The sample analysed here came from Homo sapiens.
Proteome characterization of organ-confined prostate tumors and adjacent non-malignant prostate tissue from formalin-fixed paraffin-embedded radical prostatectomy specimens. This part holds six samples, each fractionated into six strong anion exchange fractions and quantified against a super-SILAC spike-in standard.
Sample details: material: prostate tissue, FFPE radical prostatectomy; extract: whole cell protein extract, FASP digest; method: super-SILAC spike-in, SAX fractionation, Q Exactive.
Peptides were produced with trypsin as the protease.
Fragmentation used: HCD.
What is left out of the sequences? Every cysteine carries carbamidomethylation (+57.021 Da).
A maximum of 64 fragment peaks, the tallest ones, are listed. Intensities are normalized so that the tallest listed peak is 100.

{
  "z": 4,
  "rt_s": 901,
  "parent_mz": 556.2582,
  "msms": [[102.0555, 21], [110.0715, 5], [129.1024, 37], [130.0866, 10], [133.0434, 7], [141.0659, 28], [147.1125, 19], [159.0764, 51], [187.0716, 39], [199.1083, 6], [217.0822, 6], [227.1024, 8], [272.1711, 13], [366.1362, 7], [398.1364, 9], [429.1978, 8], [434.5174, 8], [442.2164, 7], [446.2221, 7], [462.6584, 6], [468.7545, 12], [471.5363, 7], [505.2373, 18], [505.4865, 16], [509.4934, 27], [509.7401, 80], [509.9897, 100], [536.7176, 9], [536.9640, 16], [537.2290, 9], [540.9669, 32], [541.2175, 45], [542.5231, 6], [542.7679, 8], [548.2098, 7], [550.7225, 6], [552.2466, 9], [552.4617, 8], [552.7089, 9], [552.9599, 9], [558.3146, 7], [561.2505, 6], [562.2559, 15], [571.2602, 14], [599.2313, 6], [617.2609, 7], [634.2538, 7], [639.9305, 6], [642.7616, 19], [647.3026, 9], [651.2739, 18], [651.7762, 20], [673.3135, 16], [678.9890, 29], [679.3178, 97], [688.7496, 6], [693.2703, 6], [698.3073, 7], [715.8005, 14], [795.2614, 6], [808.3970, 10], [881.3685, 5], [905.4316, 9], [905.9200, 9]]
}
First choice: GEPEN(deam)EEKEENKSSEETKK
Confidence in the match: 0.35
Could also be: GEPENEEKEEN(deam)KSSEETKK (confidence 0.30); GEPENEEKEENKSSEETKK via the M+1 peak (confidence 0.25)
Protein match: Heterochromatin protein 1-binding protein 3 (HP1BP3, Q5SSJ5); Protein positions: 98-116; Protein's organism: Homo sapiens; Precursor neutral mass: 2221.004 Da
Ion assignments, taking the likeliest candidate:
ion	m/z
y1	147.1125
y7	808.3970
y8++	468.7545
y15++	905.4316
y17+++	679.3178
y17++++	509.7401
b2	187.0716
y1-H2O	129.1024
y1-NH3	130.0866
a2	159.0764
imm. E	102.0555
y17++++ isotope	509.9897